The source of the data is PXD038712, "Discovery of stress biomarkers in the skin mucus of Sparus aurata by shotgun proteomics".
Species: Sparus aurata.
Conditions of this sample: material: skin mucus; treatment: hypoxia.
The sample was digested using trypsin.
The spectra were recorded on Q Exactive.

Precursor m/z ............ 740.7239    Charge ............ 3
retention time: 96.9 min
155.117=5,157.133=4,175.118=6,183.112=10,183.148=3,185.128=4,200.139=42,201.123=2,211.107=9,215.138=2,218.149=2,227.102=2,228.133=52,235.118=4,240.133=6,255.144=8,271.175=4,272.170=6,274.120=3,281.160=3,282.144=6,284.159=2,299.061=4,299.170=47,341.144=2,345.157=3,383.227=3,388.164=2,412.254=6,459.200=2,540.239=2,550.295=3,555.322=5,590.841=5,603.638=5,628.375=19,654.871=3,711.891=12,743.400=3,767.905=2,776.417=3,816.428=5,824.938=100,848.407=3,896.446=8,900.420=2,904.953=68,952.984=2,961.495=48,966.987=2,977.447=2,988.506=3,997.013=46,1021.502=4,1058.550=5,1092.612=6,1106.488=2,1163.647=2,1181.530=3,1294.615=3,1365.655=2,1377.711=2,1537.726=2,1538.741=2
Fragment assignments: {"175.118": "y1", "272.170": "y2", "271.175": "y5^2", "628.375": "y6", "743.400": "y7", "555.322": "y10^2", "590.841": "y11^2", "654.871": "y12^2", "711.891": "y13^2", "776.417": "y14^2", "824.938": "y15^2", "904.953": "y16^2", "961.495": "y17^2", "997.013": "y18^2", "228.133": "b2", "299.170": "b3", "412.254": "b4", "255.144": "y2-NH3", "1092.612": "y10-NH3", "1163.647": "y11-NH3", "767.905": "y14-NH3^2", "816.428": "y15-NH3^2", "896.446": "y16-NH3^2", "952.984": "y17-NH3^2", "988.506": "y18-NH3^2", "211.107": "b2-NH3", "281.160": "b3-H2O", "282.144": "b3-NH3", "200.139": "a2", "157.133": "LA-CO internal", "185.128": "LA internal", "227.102": "PE internal", "274.120": "LC(cam) internal", "341.144": "PEN internal", "345.157": "ALC(cam) internal", "540.239": "PENQA internal"}
Match: NLALC(cam)PENQAPLRDSGVIPR - 99%
Mods: carbamidomethylation on C5
Calculated monoisotopic mass: 2219.1481 Da
Share of listed intensity explained: 86%
Backbone bonds with an ion: 14 of 19
Order not shown by the fragments: N1-L2, P11-R13, G16-I18